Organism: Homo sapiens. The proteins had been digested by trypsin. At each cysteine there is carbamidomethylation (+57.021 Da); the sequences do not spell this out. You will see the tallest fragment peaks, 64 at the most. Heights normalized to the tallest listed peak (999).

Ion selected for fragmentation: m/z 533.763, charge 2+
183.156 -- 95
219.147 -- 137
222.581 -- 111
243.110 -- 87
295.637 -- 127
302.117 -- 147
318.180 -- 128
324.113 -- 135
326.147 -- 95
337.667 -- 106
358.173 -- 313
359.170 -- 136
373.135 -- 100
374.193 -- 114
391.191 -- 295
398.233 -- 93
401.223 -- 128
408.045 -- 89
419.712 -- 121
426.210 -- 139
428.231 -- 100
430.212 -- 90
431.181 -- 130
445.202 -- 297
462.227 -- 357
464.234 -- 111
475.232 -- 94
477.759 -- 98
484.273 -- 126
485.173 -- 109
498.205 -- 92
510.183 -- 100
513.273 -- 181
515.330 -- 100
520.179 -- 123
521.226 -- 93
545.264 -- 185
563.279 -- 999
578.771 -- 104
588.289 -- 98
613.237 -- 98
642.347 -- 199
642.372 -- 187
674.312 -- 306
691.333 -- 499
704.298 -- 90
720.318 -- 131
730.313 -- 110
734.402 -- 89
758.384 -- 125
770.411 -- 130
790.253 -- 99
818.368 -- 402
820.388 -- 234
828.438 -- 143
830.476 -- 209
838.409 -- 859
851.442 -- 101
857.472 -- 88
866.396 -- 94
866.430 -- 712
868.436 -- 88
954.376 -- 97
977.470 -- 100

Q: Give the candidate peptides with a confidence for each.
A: EVFQTASER
Confidence in the match: 0.99
Runners-up: none

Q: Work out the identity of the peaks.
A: 391.191 y3, 462.227 y4, 563.279 y5, 691.333 y6, 838.409 y7, 419.712 y7^2, 445.202 y4-17, 545.264 y5-18, 674.312 y6-17, 820.388 y7-18, 358.173 b3-18